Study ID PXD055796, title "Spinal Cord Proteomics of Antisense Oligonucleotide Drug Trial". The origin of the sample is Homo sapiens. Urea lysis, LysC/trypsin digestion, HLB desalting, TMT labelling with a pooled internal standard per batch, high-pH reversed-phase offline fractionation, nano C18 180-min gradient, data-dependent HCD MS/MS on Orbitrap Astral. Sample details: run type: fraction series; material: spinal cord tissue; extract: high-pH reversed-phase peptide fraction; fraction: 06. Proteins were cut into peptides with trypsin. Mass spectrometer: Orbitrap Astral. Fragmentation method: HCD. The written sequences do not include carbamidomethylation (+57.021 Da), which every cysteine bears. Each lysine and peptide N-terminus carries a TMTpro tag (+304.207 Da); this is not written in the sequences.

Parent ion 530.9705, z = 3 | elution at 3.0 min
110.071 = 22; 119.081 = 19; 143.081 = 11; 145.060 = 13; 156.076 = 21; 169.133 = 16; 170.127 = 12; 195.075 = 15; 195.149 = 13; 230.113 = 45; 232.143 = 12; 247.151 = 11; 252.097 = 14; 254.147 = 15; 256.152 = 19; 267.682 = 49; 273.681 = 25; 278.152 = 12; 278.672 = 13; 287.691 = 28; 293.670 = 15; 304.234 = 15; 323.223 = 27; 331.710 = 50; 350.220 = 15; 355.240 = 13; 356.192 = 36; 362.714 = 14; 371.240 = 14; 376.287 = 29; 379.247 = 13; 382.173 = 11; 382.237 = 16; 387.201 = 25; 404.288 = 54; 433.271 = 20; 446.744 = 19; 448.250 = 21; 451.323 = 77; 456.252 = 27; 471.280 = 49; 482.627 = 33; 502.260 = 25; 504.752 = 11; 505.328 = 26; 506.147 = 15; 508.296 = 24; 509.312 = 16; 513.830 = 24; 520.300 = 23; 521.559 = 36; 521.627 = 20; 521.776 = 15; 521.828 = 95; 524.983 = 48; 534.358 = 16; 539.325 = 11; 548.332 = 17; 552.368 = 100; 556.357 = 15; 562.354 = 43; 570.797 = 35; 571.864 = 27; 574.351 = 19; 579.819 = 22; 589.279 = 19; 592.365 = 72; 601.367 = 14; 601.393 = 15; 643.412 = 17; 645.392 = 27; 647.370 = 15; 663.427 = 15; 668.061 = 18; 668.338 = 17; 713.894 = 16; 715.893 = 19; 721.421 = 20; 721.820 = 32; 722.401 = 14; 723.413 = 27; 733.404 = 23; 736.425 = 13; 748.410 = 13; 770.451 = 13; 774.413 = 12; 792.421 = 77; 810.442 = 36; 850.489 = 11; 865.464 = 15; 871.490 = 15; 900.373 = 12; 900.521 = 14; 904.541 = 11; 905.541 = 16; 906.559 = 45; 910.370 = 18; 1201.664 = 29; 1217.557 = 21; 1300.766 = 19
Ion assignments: y2-H2O++ = 267.682, y3-H2O++ = 331.710, a1 = 376.287, y4-H2O++ = 382.237, b1 = 404.288, y1 = 451.323, b2 = 505.328, y2-H2O = 534.358, y2 = 552.368, b3-H2O = 574.351, b3 = 592.365, b4 = 723.413, b5-H2O = 792.421, b5 = 810.442, y5-H2O = 850.489
Proposed sequence: VTSMSTQTK
Probability correct: 0.99
Modifications: only the fixed ones | Chemical formula: C55[13C]14H121N13[15N]4O22S | Calculated mass: 1589.8944 Da | Precursor error: -3.0 ppm | Explained intensity: 27% | Bond coverage: 7 of 8 | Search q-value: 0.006 | Species: Homo sapiens | Observed mass: 1589.890 Da | Order taken from the database: T6-Q7